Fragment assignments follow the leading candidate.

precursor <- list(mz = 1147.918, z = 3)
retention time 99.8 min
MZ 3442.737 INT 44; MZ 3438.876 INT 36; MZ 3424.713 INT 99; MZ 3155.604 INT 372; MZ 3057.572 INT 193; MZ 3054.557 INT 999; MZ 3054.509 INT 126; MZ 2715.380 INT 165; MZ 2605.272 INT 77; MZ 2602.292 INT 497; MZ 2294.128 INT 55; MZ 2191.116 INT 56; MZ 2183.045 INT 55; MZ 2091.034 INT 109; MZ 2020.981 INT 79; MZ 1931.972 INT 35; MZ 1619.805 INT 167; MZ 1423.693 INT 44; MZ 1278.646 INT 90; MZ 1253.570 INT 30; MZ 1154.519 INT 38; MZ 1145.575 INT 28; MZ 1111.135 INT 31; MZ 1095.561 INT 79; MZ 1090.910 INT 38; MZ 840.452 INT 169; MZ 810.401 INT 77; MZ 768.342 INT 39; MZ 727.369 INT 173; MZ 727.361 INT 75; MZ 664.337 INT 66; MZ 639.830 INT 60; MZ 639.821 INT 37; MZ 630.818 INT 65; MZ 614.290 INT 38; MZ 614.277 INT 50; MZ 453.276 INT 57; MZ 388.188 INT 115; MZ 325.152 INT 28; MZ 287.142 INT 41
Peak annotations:
1278.65 y12
639.82 y12++
2602.29 y25
2715.38 y26
3054.56 y29
3155.60 y30
287.14 b2
388.19 b3
614.29 b5
727.37 b6
840.45 b7
630.82 y12-H2O++
Match: (ac)-MITPELIPSPFAAQGDKDPIPQTSSTGFANLR
Match confidence: low
Other possibilities: none in contention
Neutral mass: 3440.732 Da

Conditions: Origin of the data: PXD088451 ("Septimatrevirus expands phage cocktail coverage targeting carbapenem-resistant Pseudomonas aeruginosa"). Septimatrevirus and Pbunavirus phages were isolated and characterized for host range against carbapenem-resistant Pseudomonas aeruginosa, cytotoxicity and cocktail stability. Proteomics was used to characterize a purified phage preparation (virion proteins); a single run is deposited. enzyme=trypsin. The mass spectrometer used for acquisition was timsTOF HT.